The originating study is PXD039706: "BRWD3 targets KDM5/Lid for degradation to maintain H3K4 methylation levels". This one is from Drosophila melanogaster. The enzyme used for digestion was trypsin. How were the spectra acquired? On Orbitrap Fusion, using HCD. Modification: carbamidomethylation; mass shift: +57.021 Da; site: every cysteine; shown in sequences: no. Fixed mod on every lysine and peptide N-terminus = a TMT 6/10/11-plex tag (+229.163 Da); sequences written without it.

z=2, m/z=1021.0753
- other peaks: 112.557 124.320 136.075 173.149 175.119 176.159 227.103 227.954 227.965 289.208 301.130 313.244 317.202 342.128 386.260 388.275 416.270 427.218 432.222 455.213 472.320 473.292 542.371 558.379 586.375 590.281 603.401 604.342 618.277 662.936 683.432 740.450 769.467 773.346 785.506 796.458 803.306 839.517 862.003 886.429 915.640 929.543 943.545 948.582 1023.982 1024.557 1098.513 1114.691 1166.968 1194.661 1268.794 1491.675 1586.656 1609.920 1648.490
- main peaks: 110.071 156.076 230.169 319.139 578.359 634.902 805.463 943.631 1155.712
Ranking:
1) SVGLKPDIPEDLYH	almost certain
Modified residues: only the fixed ones
Elemental formula: C88[13C]8H151N19[15N]2O27
Theoretical neutral mass: 2040.1297 Da
Error: +3.1 ppm
Explained intensity: 81%
Protein match: Small ribosomal subunit protein uS15 (RpS13, Q03334)
Protein positions: 77-90
Protein's organism: Drosophila melanogaster
Precursor neutral mass: 2040.136 Da
Specificity: one end was not made by the enzyme
Residues the ladder does not order: P6-D7, E10-D11
Peak annotations:
156.076	y_1
319.139	y_2
432.222	y_3
773.346	y_6
886.429	y_7
1098.513	y_9
317.202	b_1
416.270	b_2
473.292	b_3
586.375	b_4
943.631	b_5
1155.712	b_7
578.359	b_7++
1268.794	b_8
634.902	b_8++
683.432	b_9++
1609.920	b_11
805.463	b_11++
862.003	b_12++
943.545	b_13++
301.130	y_2-H2O
796.458	b_11-H2O++
289.208	a_1
388.275	a_2
558.379	a_4
915.640	a_5
227.103	int PE
342.128	int PED
455.213	int DIPE
618.277	int PEDLY
110.071	imm H
136.075	imm Y
230.169	intact tag